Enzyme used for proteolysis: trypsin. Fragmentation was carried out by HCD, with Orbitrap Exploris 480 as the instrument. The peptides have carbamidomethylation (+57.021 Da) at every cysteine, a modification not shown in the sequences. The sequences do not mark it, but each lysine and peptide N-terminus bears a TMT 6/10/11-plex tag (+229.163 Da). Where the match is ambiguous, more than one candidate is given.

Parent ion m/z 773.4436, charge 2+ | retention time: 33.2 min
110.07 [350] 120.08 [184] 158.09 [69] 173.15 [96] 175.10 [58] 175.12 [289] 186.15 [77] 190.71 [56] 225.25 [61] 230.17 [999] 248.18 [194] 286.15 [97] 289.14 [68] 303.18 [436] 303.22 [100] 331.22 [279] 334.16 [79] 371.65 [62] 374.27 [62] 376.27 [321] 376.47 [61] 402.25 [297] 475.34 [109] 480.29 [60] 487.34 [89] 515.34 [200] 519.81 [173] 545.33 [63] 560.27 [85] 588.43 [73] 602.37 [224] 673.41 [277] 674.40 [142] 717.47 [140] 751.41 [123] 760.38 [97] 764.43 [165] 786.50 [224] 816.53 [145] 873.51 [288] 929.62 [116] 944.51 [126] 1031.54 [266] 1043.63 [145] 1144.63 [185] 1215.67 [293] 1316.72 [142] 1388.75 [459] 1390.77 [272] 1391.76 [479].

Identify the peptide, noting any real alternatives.
TALSALSLGAEQR (very strong)

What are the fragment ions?
y1-NH3 = 158.09 | y1 = 175.12 | intact tag = 230.17 | y2-NH3 = 286.15 | y2 = 303.18 | a1 = 303.22 | b1 = 331.22 | a2 = 374.27 | b2 = 402.25 | a3 = 487.34 | b3 = 515.34 | y5 = 560.27 | b4 = 602.37 | b5 = 673.41 | y7 = 760.38 | prec-H2O++ = 764.43 | b6 = 786.50 | b7 = 873.51 | y9 = 944.51 | y10 = 1031.54 | b9 = 1043.63 | y11 = 1144.63 | y12 = 1215.67

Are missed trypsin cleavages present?
Missed sites: 0.

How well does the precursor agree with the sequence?
Theory gives m/z 773.4435; the error is then +0.1 ppm.

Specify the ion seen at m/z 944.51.
m/z: 944.51 | Ion: y9 | Description: the last 9 residues (ALSLGAEQR), charge 1+